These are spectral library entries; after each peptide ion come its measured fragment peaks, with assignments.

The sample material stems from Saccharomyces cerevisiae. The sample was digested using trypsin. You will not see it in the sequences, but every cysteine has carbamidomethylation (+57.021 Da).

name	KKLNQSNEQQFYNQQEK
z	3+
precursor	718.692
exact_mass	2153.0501
#mz	Intensity	ion
809.381	100	y6+
956.446	88	y7+
646.314	66	y5+
1070.557	49	b9+
1084.502	45	y8+
2154.063	33	prec+
1066.479	33	y8-H2O+
1053.524	32	b9-NH3+
813.455	32	b7+
942.502	29	b8+
1180.589	26	b10-H2O+
713.016	25	prec-NH3+++
1621.778	24
1181.577	23	b10-NH3+
544.294	22
600.312	21
699.417	20	b6+
1052.522	19
532.273	17	y4+
515.244	16	y4-NH3+
2102.980	16
939.425	16	y7-NH3+
533.757	15	y8-H2O++
659.346	14
1311.636	14
1070.552	14
514.259	14	y4-H2O+
959.516	13
2140.065	13
959.532	13
594.363	13	b5-H2O+
598.284	12	y9-NH3++
370.279	12	b3+
2120.019	12
682.384	11	b6-NH3+
484.320	11	b4+
534.241	11	y8-NH3++
455.226	11
955.464	10
1327.685	10	b11-H2O+
Confidence in the match: 99%